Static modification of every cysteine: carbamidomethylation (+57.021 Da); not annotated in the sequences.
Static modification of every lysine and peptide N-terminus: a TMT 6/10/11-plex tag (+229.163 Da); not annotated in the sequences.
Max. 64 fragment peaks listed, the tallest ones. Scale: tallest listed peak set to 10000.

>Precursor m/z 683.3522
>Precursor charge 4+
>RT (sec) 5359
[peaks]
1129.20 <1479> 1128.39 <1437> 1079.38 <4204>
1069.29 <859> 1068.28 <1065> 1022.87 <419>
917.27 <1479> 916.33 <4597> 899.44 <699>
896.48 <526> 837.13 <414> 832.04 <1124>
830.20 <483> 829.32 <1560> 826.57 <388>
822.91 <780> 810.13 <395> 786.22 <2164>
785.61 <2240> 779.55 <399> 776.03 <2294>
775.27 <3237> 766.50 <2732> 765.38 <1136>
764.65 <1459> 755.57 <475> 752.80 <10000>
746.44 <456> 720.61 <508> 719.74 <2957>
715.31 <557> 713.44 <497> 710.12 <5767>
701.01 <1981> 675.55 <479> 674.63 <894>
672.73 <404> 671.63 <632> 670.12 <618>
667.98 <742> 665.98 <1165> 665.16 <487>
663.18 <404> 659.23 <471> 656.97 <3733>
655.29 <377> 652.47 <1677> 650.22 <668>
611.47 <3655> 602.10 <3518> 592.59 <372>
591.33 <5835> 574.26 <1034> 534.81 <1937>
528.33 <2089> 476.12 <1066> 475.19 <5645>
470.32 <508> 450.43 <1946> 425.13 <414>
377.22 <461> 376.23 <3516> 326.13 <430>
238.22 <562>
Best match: AEGYCEELMDTFRPDIVVK
Confidence: confident
Modifications: only the fixed ones | Precursor error: -0.5 ppm | Matched intensity: 63% | Backbone bonds with an ion: 12 of 18 | Species: Mus musculus | Measured neutral mass: 2729.380 Da
Peak assignments: 591.33 = b8++; 710.12 = y10++; 475.19 = y2+; 916.33 = b13++; 1079.38 = b16++; 656.97 = b9++; 602.10 = y8++; 376.23 = y1+; 775.27 = y11++; 766.50 = y11-H2O++; 785.61 = y5-NH3+; 528.33 = y7++; 701.01 = y10-H2O++; 450.43 = y6++; 534.81 = b7++; 652.47 = y9++; 829.32 = b12-H2O++; 764.65 = b11++; 1128.39 = b17++; 832.04 = y12++; 476.12 = y2+ isotope; 1068.28 = b7+; 574.26 = y3+; 1069.29 = b7+ isotope; 899.44 = y6+; 650.22 = b4+; 238.22 = y2++; 896.48 = y13++; 377.22 = y1+ isotope

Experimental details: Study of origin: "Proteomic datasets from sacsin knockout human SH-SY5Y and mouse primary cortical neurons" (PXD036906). Biological source: Mus musculus. Peptides were generated by digestion with trypsin. Acquired with CID fragmentation. Expect fragment mass errors of up to 0.5 m/z.